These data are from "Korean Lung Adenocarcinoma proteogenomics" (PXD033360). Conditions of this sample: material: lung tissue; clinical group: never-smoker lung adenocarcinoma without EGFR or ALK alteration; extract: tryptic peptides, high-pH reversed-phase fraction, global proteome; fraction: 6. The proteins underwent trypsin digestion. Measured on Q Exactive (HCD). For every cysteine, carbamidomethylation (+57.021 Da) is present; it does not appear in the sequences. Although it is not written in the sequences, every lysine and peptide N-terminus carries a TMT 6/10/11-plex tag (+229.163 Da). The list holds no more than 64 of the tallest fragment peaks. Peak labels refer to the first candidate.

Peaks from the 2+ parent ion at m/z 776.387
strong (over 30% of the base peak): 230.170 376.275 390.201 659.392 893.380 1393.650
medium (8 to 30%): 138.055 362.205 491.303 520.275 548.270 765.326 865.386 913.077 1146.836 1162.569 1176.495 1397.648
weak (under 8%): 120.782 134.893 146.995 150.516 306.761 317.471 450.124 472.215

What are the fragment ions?
376.275,y1
491.303,y2
659.392,y4
1162.569,y9
390.201,b1
548.270,b3
765.326,b5
893.380,b6
1176.495,b9
362.205,a1
520.275,a3
865.386,a6
230.170,tag ion

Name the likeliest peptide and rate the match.
CGTCGQPADK
Confidence in the match: 0.99
Lower-ranked matches: none found

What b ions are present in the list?
b1, b3, b5, b6 and b9.

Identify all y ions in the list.
y1, y2, y4 and y9.